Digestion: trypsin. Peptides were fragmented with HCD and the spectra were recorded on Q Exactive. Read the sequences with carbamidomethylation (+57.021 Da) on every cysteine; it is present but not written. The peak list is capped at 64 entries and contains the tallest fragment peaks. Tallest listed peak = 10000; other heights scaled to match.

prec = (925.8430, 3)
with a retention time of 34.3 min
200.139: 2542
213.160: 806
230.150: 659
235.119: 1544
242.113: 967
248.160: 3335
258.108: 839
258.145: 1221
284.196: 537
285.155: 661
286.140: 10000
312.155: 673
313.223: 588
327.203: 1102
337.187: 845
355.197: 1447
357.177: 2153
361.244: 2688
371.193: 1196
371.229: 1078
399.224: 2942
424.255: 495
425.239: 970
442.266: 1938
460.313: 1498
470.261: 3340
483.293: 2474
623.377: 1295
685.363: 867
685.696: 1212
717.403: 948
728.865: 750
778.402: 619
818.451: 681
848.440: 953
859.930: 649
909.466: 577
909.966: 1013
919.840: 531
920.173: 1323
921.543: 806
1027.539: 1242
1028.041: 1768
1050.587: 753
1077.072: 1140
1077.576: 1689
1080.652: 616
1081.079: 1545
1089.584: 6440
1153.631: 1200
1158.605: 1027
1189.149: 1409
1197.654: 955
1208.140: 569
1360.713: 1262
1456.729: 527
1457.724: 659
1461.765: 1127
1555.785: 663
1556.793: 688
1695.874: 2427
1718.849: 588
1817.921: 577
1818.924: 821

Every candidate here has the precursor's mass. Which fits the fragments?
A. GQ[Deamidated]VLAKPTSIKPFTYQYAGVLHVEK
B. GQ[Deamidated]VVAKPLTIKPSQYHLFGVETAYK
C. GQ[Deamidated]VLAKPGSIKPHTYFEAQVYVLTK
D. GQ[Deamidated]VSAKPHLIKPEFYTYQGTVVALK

C = GQ[Deamidated]VLAKPGSIKPHTYFEAQVYVLTK. Matched b and y ion counts: 6 for A, 2 for B, 21 for C and 1 for D.

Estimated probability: 95%
Annotation:
200.139,internal-AK
213.160,internal-VL
230.150,y2-H2O
235.119,internal-PH
242.113,internal-PGS
248.160,y2
258.145,a3
284.196,internal-VLA
286.140,b3
313.223,internal-LAK
355.197,internal-PGSI
361.244,y3
371.229,a4
399.224,b4
442.266,a5
460.313,y4
470.261,b5
483.293,internal-PGSIK
623.377,y5
848.440,y14 2+
919.840,precursor-H2O 3+
920.173,precursor-NH3 3+
921.543,y8
1027.539,b19 2+
1028.041,b19 2+ M+1
1050.587,y9
1077.072,b20 2+
1077.576,b20 2+ M+1
1081.079,y19-NH3 2+
1089.584,y19 2+
1153.631,y20 2+
1158.605,b21 2+
1189.149,y21 2+
1197.654,y10
1208.140,b22 2+
1360.713,y11
1461.765,y12
1695.874,y14